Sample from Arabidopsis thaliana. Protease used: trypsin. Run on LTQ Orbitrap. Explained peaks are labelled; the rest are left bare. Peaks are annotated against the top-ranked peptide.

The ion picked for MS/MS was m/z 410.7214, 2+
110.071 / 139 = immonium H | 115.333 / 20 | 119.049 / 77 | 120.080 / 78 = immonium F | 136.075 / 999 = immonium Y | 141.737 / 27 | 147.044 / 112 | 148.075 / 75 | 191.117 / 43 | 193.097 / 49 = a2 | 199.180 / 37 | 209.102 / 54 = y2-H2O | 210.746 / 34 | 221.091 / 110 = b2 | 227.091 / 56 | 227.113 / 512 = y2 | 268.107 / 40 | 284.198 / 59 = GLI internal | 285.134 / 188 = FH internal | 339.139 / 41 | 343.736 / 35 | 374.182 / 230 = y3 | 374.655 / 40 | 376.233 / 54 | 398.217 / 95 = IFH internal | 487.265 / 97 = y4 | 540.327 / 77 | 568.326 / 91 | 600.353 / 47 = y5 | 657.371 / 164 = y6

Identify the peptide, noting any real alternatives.
YGLIFHA - very high

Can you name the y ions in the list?
y2, y3, y4, y5 and y6.

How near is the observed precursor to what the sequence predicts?
The theoretical m/z is 410.7212, which gives an error of +0.4 ppm.